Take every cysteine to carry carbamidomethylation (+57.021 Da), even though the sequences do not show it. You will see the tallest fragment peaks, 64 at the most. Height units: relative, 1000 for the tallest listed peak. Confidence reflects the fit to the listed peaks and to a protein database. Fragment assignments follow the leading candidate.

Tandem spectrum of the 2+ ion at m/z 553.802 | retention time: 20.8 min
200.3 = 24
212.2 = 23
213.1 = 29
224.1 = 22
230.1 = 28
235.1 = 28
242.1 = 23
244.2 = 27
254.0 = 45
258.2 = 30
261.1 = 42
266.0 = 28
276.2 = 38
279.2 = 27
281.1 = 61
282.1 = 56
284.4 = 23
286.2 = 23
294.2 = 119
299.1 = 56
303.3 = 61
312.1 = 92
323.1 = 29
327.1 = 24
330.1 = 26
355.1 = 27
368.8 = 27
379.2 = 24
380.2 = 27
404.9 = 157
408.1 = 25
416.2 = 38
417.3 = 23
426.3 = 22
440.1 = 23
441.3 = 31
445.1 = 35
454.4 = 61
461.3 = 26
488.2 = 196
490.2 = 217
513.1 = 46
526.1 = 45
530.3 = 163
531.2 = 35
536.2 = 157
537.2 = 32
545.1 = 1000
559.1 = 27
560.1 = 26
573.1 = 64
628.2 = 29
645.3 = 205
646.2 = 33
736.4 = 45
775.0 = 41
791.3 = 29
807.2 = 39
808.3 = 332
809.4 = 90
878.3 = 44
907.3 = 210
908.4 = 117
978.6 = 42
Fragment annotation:
303.3  y2+ +KR
416.2  y3+ +I
530.3  y4+ +N
645.3  y5+ +D
808.3  y6+ +Y
404.9  y6++
907.3  y7+ +V
978.6  y8+ +A
490.2  y8++
299.1  b3+ +QAV
286.2  y2-NH3+
791.3  y6-NH3+
281.1  b3-H2O+
545.1  precursor-H2O++
531.2  y4+ iso1
646.2  y5+ iso1
809.4  y6+ iso1
908.4  y7+ iso1
Sequence: QAVYDNIKR
Est. probability: 0.99
PTMs: none; Formula: C48H79N15O15; Theoretical neutral mass: 1105.5880 Da; Matched intensity: 60%; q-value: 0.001; Precursor neutral mass: 1105.589 Da; Stretches of unproven order: K8-R9

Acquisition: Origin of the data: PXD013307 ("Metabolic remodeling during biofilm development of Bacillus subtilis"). organism=Bacillus subtilis subsp. subtilis NCIB 3610 = ATCC 6051 = DSM 10. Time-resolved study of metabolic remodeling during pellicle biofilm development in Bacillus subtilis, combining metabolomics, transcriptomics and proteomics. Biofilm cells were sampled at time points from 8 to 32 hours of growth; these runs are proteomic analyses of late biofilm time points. Recorded for this sample: strain: NCIB 3610; material: pellicle biofilm cells; time: 28 h. The peptides result from digestion with trypsin. MS/MS fragmentation: HCD. Low-resolution MS/MS; allow 0.5 m/z on fragment masses.